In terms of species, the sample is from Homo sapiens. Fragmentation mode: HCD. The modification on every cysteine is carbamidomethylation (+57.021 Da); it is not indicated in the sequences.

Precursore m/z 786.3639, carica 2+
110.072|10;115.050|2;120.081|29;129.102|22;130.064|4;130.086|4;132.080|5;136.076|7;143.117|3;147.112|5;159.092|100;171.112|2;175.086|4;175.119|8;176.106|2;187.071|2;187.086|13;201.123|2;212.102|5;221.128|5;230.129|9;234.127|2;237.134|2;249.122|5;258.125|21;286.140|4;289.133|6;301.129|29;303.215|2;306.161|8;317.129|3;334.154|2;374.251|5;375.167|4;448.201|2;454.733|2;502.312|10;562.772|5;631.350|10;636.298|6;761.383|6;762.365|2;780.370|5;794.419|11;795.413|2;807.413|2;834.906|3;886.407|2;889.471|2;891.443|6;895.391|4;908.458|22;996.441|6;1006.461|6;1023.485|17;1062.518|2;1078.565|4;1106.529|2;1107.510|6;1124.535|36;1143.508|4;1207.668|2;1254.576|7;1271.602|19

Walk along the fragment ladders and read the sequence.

Precursor (2+) at m/z 786.3639: neutral mass 1570.713 Da.

y series read C-terminus first; origin at water plus a proton (19.018):
y1 147.112: +128.094 = K
y2 303.215: +156.103 = R
y3 374.251: +71.036 = A
y4 502.312: +128.061 = Q
y5 631.350: +129.038 = E
y6 794.419: +163.069 = Y
y7 908.458: +114.039 = N
y8 1023.485: +115.027 = D
y9 1124.535: +101.050 = T
y10 1271.602: +147.067 = F
From: last y ion; to: whole peptide (MH+); difference: 300.12 = a mass that would fit H + Y, or N + W

b series, read from the N-terminus, beginning at a proton (1.007):
b? 115.050: +114.043 = tentatively N, or G + G
b? 301.129: +186.079 = W
b? 448.201: +147.072 = F

The steps fix [114.043]WFTDNYEQARK, where a mass stands for residues that they leave open.

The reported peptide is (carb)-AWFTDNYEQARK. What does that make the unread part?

(carb)-A accounts for the 114.043 gap (calc. 114.043).
The whole peptide comes to 1570.716 Da, against 1570.713 measured.

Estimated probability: 0.99
What each peak is:
m/z 147.11: y1
m/z 303.22: y2
m/z 374.25: y3
m/z 502.31: y4
m/z 631.35: y5
m/z 794.42: y6
m/z 908.46: y7
m/z 454.73: y7 2+
m/z 1023.49: y8
m/z 1124.54: y9
m/z 562.77: y9 2+
m/z 1271.60: y10
m/z 636.30: y10 2+
m/z 115.05: b1
m/z 301.13: b2
m/z 448.20: b3
m/z 129.10: y1-H2O
m/z 130.09: y1-NH3
m/z 891.44: y7-NH3
m/z 1006.46: y8-NH3
m/z 1106.53: y9-H2O
m/z 1107.51: y9-NH3
m/z 1254.58: y10-NH3
m/z 221.13: internal-FT-CO
m/z 249.12: internal-FT
m/z 306.16: internal-WF-CO
m/z 334.15: internal-WF
m/z 120.08: immonium F
m/z 136.08: immonium Y
m/z 159.09: immonium W